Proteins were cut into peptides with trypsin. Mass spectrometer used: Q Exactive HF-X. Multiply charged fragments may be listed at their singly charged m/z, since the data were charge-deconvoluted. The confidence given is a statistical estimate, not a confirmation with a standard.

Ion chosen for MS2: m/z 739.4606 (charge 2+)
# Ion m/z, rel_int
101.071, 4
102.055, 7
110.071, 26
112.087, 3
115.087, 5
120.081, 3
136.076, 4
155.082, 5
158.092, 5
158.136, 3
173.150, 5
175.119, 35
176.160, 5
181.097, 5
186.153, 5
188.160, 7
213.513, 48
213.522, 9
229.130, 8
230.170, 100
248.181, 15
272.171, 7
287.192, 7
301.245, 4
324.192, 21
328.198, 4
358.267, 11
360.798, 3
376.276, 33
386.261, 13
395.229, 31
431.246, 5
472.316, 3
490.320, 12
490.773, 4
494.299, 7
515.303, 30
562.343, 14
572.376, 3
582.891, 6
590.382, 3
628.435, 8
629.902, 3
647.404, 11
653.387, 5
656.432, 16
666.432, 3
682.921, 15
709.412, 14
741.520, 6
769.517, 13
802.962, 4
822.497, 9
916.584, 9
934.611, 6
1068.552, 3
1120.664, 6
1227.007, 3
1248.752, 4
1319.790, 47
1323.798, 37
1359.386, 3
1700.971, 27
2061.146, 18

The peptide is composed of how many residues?
9 residues long.

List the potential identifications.
IANK(tmt)LFGEK(tmt)
Reliability: 0.99

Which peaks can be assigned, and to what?
230.17 is tag ion, 376.28 is y1, 656.43 is b4, 682.92 is y8^2+, 709.41 is y4, 562.34 is y3, 769.52 is b5, 647.40 is y7^2+, 358.27 is y1-H2O, 916.58 is b6, 822.50 is y5, 628.44 is a4, 102.06 is immonium E, 741.52 is a5, 120.08 is immonium F, 590.38 is y6^2+